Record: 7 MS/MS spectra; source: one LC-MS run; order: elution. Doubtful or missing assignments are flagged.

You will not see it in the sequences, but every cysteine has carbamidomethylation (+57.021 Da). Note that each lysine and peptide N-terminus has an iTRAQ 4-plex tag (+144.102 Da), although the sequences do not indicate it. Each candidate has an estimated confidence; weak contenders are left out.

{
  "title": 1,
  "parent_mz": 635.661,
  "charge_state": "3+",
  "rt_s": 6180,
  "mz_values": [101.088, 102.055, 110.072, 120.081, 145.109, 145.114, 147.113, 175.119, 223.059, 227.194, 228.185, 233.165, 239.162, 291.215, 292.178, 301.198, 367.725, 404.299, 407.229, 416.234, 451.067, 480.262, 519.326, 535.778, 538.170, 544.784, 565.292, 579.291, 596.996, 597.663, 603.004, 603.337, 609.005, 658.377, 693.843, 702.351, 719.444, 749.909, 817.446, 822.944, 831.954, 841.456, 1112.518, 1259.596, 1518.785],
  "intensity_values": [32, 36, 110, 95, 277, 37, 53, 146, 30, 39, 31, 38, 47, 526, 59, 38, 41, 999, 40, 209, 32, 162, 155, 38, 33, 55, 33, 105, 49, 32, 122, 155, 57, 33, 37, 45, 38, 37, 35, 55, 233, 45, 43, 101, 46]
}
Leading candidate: FLNRSS(+79.97)QESLDIK 0.65; alternatively FLNRS(+79.97)SQESLDIK 0.30
Taxon: Mus musculus
Peak identities (first sequence): 291.215 y1 +K, 404.299 y2 +I, 519.326 y3 +D, 719.444 y5 +SL, 292.178 b1 +F, 658.377 b4-NH3, 416.234 b6-H3PO4++, 480.262 b7-H3PO4++, 544.784 b8-H3PO4++, 702.351 b11-H3PO4++, 603.004 prec-H3PO4+++, 102.055 Imm-E, 120.081 Imm-F, 145.109 whole tag, 603.337 prec-H3PO4+++ M+1

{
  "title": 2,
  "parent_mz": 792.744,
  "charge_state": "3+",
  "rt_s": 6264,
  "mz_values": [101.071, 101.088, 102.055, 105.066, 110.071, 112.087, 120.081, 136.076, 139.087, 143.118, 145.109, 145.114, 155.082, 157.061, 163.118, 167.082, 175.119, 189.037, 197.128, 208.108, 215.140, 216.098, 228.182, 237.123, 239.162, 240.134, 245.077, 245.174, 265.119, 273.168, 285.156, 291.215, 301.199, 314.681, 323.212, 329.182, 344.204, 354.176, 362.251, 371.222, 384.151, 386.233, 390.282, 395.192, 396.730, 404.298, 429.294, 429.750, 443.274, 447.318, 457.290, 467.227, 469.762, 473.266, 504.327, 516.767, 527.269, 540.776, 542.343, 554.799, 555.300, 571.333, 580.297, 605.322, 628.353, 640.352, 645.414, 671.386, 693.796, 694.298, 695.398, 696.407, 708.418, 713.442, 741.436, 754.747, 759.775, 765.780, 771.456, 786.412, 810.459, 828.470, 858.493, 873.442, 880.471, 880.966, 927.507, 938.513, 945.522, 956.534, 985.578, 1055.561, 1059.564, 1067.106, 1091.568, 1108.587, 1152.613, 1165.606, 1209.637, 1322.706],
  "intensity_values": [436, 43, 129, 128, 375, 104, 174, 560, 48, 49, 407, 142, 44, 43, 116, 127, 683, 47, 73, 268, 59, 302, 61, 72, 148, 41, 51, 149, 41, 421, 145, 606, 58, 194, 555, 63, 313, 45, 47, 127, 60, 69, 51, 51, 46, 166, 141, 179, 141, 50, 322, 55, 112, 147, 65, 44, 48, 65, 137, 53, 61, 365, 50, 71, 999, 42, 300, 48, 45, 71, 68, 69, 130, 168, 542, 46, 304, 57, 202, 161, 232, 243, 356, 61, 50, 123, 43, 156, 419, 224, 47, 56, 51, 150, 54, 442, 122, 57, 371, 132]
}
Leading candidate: QALNGLSQLTYSSGS(+79.97)PTKR 0.98
Taxon: Mus musculus
Peak identities: 175.119 y1 +R, 447.318 y2 +K, 645.414 y4 +PT, 323.212 y4++, 273.168 b1 +Q, 344.204 b2 +A, 457.290 b3 +L, 571.333 b4 +N, 628.353 b5 +G, 741.436 b6 +L, 828.470 b7 +S, 956.534 b8 +Q, 771.456 y6-H3PO4, 386.233 y6-H3PO4++, 858.493 y7-H3PO4, 429.750 y7-H3PO4++, 945.522 y8-H3PO4, 473.266 y8-H3PO4++, 1108.587 y9-H3PO4, 554.799 y9-H3PO4++, 1209.637 y10-H3PO4, 605.322 y10-H3PO4++, 1322.706 y11-H3PO4, 810.459 b7-H2O, 938.513 b8-H2O, 245.174 a1, 429.294 a3, 713.442 a6, 197.128 internal LT-H2O, 215.140 internal LT, 216.098 internal SQ, 237.123 internal TY-CO, 265.119 internal TY, 285.156 internal LNG, 329.182 internal LSQ, 101.071 Imm-Q, 112.087 Imm-R-NH3, 136.076 Imm-Y, 145.109 whole tag, 555.300 y9-H3PO4++ M+1

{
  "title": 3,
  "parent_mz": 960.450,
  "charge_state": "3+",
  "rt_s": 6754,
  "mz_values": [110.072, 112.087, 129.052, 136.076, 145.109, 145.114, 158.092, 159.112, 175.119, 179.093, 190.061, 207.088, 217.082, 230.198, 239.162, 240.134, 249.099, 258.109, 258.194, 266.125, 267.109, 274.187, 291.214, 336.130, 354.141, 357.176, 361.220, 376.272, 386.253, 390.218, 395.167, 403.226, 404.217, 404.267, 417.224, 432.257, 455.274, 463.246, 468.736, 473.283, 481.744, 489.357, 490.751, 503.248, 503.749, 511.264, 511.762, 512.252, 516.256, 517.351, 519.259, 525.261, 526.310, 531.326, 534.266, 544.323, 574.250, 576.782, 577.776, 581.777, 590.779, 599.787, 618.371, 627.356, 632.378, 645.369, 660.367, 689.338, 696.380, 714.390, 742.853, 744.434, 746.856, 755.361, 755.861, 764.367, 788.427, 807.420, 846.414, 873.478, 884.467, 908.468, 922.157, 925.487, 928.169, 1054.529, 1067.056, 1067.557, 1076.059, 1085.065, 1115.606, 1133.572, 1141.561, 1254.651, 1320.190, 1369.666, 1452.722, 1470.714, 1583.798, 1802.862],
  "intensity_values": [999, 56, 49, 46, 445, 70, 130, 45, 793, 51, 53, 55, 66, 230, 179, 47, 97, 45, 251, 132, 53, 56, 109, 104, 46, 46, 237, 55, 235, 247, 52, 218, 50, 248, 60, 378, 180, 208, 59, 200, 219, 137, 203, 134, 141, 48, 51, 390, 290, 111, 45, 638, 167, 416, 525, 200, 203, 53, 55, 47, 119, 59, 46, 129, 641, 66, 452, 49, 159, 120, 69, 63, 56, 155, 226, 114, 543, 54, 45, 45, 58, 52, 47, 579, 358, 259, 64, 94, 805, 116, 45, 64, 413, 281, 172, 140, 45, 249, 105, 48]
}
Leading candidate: LQSATS(+79.97)HESMLTDLSEHQEVASVR 0.90; alternatively LQSAT(+79.97)SHESMLTDLSEHQEVASVR 0.05
Taxon: Mus musculus
Peak identities (first sequence): 175.119 y1 +R, 274.187 y2 +V, 361.220 y3 +S, 432.257 y4 +A, 531.326 y5 +V, 660.367 y6 +E, 788.427 y7 +Q, 925.487 y8 +H, 463.246 y8++, 1054.529 y9 +E, 1141.561 y10 +S, 1254.651 y11 +L, 1369.666 y12 +D, 1470.714 y13 +T, 1583.798 y14 +L, 258.194 b1 +L, 386.253 b2 +Q, 473.283 b3 +S, 544.323 b4 +A, 645.369 b5 +T, 158.092 y1-NH3, 908.468 y8-NH3, 519.259 y9-NH3++, 1452.722 y13-H2O, 455.274 b3-H2O, 526.310 b4-H2O, 627.356 b5-H2O, 714.390 b6-H3PO4, 490.751 b8-H3PO4++, 534.266 b9-H3PO4++, 574.250 b9-H2O++, 599.787 b10-H3PO4++, 764.367 b13-H3PO4++, 230.198 a1, 217.082 internal ES, 249.099 internal HE-H2O, 258.109 internal QE, 266.125 internal HQ, 267.109 internal HE, 336.130 internal HES-H2O, 354.141 internal HES, 357.176 internal QEV, 395.167 internal EHQ, 110.072 Imm-H, 112.087 Imm-R-NH3, 145.109 whole tag

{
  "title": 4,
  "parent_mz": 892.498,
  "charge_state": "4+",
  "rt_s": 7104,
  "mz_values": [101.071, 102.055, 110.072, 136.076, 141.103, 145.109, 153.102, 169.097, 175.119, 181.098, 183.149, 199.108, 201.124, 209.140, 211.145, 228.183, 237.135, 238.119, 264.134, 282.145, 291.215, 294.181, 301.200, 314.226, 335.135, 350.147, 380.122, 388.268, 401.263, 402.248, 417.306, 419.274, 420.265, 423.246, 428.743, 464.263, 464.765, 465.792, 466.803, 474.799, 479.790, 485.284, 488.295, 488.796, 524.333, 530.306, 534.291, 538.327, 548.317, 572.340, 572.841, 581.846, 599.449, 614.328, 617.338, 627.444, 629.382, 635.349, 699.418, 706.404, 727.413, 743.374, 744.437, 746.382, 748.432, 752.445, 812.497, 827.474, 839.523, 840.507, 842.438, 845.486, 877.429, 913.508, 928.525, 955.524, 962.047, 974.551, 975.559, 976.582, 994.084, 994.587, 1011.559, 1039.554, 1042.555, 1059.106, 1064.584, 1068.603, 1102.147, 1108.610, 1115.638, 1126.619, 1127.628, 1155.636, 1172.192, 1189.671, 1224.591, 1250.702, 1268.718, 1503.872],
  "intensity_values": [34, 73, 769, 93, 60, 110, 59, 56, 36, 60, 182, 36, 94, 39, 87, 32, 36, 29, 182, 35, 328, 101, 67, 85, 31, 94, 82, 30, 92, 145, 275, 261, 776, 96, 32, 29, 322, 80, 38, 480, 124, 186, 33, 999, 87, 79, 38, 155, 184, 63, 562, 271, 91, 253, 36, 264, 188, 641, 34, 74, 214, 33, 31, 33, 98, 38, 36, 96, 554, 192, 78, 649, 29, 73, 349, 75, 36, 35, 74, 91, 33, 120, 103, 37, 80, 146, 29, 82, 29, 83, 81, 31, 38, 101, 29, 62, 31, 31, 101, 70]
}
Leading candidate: KPLPDHVSIVEPKDEILPTT(+79.97)PISEQK 0.99
Taxon: Mus musculus
Peak identities: 291.215 y1 +K, 419.274 y2 +Q, 548.317 y3 +E, 635.349 y4 +S, 748.432 y5 +I, 845.486 y6 +P, 423.246 y6++, 1224.591 y9 +PTT(+79.97), 417.306 b1 +K, 627.444 b3 +PL, 314.226 b3++, 839.523 b5 +PD, 420.265 b5++, 976.582 b6 +H, 488.796 b6++, 538.327 b7++ +V, 581.846 b8++ +S, 1503.872 b11 +IVE, 752.445 b11++, 994.587 b14++ +PKD, 1059.106 b15++ +E, 706.404 b15+++, 1115.638 b16++ +I, 1172.192 b17++ +L, 401.263 y2-H2O, 402.248 y2-NH3, 530.306 y3-H2O, 617.338 y4-H2O, 827.474 y6-H2O, 928.525 y7-H3PO4, 464.765 y7-H3PO4++, 1126.619 y9-H3PO4, 479.790 b6-H2O++, 572.841 b8-H2O++, 629.382 b9-H2O++, 599.449 a3, 181.098 internal PT-H2O, 183.149 internal PL-CO, 199.108 internal PT, 201.124 internal SI, 209.140 internal HV-CO, 211.145 internal PL, 237.135 internal HV, 350.147 internal PDH, 380.122 internal PTT(+79.97), 485.284 internal PKD, 614.328 internal EPKD, 727.413 internal PKDEI, 101.071 Imm-Q, 102.055 Imm-E, 110.072 Imm-H, 145.109 whole tag, 1127.628 y9-H3PO4 M+1

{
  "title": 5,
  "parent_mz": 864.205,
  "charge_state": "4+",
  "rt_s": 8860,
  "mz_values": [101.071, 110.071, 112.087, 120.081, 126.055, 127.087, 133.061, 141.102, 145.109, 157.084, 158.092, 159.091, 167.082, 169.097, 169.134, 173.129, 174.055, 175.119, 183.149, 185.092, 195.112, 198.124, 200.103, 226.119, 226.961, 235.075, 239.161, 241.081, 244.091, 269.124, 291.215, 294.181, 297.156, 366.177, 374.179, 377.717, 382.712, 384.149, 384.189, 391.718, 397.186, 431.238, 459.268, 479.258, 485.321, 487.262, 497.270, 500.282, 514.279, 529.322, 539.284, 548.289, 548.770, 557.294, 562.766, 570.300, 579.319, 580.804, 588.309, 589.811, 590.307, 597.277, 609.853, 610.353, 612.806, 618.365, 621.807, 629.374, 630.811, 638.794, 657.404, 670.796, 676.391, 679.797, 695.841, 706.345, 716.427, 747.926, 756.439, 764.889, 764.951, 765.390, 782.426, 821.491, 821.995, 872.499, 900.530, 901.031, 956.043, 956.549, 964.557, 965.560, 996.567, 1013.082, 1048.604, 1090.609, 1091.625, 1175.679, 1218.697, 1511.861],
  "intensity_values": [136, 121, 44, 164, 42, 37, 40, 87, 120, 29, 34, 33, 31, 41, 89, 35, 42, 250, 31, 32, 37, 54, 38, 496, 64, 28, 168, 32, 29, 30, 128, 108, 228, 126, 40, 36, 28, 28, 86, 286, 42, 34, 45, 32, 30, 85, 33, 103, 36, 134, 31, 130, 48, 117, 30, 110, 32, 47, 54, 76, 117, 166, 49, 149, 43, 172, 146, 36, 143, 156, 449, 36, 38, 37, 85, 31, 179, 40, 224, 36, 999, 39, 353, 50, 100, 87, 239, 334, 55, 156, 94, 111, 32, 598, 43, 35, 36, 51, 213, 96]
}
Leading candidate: VERPSS(+79.97)PFSM(+15.99)APQASLPPVPPRLDLLQQR 0.65; alternatively VERPS(+79.97)SPFSM(+15.99)APQASLPPVPPRLDLLQQR 0.30
Taxon: Mus musculus
Peak identities (first sequence): 175.119 y1 +R, 431.238 y3 +QQ, 657.404 y5 +LL, 618.365 y10++, 716.427 y12++ +PV, 764.951 y13++ +P, 821.491 y14++ +L, 900.530 y16++ +AS, 964.557 y17++ +Q, 1013.082 y18++ +P, 1048.604 y19++ +A, 529.322 b3 +VER, 562.766 b8++, 679.797 b10++ +SM(+15.99), 158.092 y1-NH3, 377.717 y6-H2O++, 1218.697 y10-NH3, 609.853 y10-NH3++, 1511.861 y13-NH3, 756.439 y13-NH3++, 956.043 y17-NH3++, 782.426 b6-H3PO4, 391.718 b6-H3PO4++, 557.294 b9-H3PO4++, 597.277 b9-H2O++, 630.811 b10-H3PO4++, 670.796 b10-H2O++, 141.102 internal AP-CO, 167.082 internal PS-H2O, 169.097 internal AP, 185.092 internal PS, 195.112 internal PP, 198.124 internal PQ-CO, 200.103 internal QA, 226.119 internal PQ, 235.075 internal SM(+15.99), 294.181 internal PPV, 297.156 internal APQ, 384.189 internal PQAS, 497.270 internal PQASL, 101.071 Imm-Q, 112.087 Imm-R-NH3, 120.081 Imm-F, 145.109 whole tag, 901.031 y16++ M+1

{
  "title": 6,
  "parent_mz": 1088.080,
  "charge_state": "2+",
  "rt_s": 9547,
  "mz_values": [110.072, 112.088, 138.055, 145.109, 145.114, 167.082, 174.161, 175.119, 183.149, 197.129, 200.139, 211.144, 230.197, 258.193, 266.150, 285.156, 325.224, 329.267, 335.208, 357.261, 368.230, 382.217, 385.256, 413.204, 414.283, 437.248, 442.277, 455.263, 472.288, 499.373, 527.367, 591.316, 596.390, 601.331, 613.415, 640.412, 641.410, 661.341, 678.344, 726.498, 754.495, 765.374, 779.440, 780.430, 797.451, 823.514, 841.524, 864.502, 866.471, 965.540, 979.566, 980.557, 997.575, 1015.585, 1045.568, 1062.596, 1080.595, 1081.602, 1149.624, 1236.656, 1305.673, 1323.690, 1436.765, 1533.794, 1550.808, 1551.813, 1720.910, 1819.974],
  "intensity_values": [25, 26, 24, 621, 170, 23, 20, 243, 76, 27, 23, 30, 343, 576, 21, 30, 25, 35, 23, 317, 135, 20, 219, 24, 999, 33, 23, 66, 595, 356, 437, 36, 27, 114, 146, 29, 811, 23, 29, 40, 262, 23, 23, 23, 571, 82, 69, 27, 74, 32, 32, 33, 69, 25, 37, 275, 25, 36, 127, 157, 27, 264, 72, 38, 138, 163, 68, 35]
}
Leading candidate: LVGLNLSSSPVS(+79.97)PVESPLR 0.99
Taxon: Mus musculus
Peak identities: 175.119 y1 +R, 385.256 y3 +PL, 472.288 y4 +S, 601.331 y5 +E, 797.451 y7 +PV, 258.193 b1 +L, 357.261 b2 +V, 414.283 b3 +G, 527.367 b4 +L, 641.410 b5 +N, 754.495 b6 +L, 841.524 b7 +S, 1015.585 b9 +SS, 368.230 y3-NH3, 455.263 y4-NH3, 779.440 y7-H2O, 780.430 y7-NH3, 866.471 y8-H3PO4, 965.540 y9-H3PO4, 1062.596 y10-H3PO4, 1149.624 y11-H3PO4, 1236.656 y12-H3PO4, 1323.690 y13-H3PO4, 1436.765 y14-H3PO4, 1550.808 y15-H3PO4, 1720.910 y17-H3PO4, 823.514 b7-H2O, 997.575 b9-H2O, 230.197 a1, 329.267 a2, 499.373 a4, 613.415 a5, 726.498 a6, 183.149 internal PL-CO, 197.129 internal PV, 211.144 internal PL, 285.156 internal GLN, 413.204 internal PVES, 112.088 Imm-R-NH3, 145.109 whole tag, 1551.813 y15-H3PO4 M+1

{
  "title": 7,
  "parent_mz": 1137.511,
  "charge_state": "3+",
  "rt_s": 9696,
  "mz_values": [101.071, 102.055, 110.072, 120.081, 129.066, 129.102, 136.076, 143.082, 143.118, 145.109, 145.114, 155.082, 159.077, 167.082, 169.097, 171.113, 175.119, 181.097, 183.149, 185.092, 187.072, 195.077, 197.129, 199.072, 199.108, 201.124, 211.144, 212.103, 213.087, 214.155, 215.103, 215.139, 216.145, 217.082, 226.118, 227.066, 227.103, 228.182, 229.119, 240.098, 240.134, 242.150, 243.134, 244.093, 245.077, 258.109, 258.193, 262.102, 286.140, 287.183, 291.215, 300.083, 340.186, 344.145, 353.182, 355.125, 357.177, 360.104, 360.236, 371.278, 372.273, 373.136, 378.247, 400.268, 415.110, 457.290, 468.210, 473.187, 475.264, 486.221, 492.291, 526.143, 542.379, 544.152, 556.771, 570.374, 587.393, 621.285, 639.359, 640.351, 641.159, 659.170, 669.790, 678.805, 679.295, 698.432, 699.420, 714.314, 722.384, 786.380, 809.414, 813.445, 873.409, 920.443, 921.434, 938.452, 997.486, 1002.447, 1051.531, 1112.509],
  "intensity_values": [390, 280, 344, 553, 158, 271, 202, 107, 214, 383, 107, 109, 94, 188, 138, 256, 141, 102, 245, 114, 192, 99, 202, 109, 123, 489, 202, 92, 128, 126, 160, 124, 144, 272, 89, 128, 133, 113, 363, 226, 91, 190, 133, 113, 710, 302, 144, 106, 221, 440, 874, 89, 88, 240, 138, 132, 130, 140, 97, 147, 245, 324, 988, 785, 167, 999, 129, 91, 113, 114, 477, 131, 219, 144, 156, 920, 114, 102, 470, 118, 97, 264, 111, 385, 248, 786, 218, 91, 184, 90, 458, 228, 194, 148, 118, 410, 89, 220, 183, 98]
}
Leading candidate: AALGLQDS(+79.97)DDEDAAVDIDEQIESM(+15.99)FNSK 0.90
Taxon: Mus musculus
Peak identities: 291.215 y1 +K, 378.247 y2 +S, 492.291 y3 +N, 639.359 y4 +F, 216.145 b1 +A, 287.183 b2 +A, 400.268 b3 +L, 457.290 b4 +G, 570.374 b5 +L, 698.432 b6 +Q, 360.236 y2-H2O, 475.264 y3-NH3, 372.273 a3, 542.379 a5, 242.150 internal ALG, 258.109 internal DAA, 286.140 internal AVD, 344.145 internal DID, 355.125 internal DEQ-H2O, 357.177 internal LQD, 360.104 internal DDE, 373.136 internal DEQ, 473.187 internal DIDE, 486.221 internal IDEQ, 101.071 Imm-Q, 102.055 Imm-E, 120.081 Imm-F, 145.109 whole tag

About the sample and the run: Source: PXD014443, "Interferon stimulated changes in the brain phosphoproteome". Taxon: Mus musculus. Recorded for this sample: material: primary astrocytes; extract: singly phosphorylated peptides; fraction: 2. Protease: trypsin. Acquisition instrument: Q Exactive.